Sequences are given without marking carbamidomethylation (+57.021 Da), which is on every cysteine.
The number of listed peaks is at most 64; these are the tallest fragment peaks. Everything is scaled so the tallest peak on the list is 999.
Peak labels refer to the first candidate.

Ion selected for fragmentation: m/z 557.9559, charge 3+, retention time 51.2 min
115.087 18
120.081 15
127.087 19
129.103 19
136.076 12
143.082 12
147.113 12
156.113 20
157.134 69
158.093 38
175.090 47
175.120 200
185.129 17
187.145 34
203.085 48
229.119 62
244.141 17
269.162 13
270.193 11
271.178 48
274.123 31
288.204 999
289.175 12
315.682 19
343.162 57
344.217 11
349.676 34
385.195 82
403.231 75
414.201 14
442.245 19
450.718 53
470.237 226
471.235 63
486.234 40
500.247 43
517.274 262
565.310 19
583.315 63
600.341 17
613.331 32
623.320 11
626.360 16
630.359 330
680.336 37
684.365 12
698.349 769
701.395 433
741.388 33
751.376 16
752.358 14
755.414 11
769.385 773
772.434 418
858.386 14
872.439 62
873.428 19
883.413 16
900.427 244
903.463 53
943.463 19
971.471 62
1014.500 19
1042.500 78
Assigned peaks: y1 +R at 175.120; y2 +I at 288.204; y3 +D at 403.231; y4 +N at 517.274; y5 +L at 630.359; y5 2+ at 315.682; y6 +A at 701.395; y7 +A at 772.434; b2 +RS at 244.141; b4 +PE at 470.237; b5 +L at 583.315; b6 +D at 698.349; b6 2+ at 349.676; b7 +A at 769.385; b7 2+ at 385.195; b8 +M at 900.427; b8 2+ at 450.718; b9 +A at 971.471; b9 2+ at 486.234; b10 +A at 1042.500; y1-NH3 at 158.093; y2-H2O at 270.193; y2-NH3 at 271.178; y4-NH3 at 500.247; y5-NH3 at 613.331; y6-NH3 at 684.365; b5-H2O at 565.310; b6-H2O at 680.336; b7-H2O at 751.376; b7-NH3 at 752.358; a4 at 442.245; a7 at 741.388; a9 at 943.463; a10 at 1014.500; int(AA-CO) at 115.087; int(AA) at 143.082; int(AL-CO) at 157.134; int(AM-CO) at 175.090; int(AL) at 185.129; int(AM) at 203.085; int(LD) at 229.119; int(AMA) at 274.123; int(LND) at 343.162; int(ALND) at 414.201
Best hit: RSPELDAMAALNDIR
Confidence in the match: 0.99
PTMs: none
Molecular formula: C69H118N22O24S
Precursor error: +2.9 ppm
Cleavages seen: 12 of 14
Protein's organism: Homo sapiens
Neutral mass: 1670.846 Da
Stretches of unproven order: R1-S2, P3-E4

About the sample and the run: Biological source: Homo sapiens. How were the ions fragmented? By HCD.